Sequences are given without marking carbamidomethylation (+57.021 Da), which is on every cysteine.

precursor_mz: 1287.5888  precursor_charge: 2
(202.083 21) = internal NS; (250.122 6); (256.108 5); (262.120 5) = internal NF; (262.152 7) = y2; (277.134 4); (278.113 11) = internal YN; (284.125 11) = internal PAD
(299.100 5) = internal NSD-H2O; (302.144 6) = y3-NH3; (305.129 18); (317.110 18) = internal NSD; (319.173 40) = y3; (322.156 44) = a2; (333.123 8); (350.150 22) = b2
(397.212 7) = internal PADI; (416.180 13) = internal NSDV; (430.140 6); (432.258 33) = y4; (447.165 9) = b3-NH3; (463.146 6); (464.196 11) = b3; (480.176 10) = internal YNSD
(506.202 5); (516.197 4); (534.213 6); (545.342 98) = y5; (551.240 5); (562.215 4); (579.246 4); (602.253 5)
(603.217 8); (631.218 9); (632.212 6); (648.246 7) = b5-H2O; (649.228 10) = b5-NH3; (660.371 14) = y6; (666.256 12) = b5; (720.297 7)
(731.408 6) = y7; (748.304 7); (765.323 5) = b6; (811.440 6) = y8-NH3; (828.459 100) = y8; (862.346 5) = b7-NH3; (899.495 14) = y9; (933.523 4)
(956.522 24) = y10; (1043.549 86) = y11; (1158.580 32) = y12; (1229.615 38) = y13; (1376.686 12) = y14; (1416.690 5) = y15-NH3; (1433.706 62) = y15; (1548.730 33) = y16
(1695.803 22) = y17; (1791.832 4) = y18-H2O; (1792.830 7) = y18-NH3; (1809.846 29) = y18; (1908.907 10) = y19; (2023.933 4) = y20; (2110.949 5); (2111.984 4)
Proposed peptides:
1. WYNSDVNFDGFADSGAPADILGSR, 0.99
PTMs: none
Calculated monoisotopic mass: 2573.1459 Da
Error: +6.7 ppm
Intensity explained: 87%
Backbone bonds with an ion: 21 of 23
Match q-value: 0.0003
Observed mass: 2573.163 Da
Order not shown by the fragments: W1-Y2, S23-R24

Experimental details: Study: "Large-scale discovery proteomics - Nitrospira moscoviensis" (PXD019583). The sample originates from Nitrospira moscoviensis. Recorded for this sample: strain: M-1; genome: NZ_CP011801.1; material: cells; medium: NOB mineral salts medium with nitrite; setting: membrane bioreactor, steady state; extract: membrane protein fraction (DDM solubilised). Enzymatic digestion was performed using trypsin. The instrument was Q Exactive.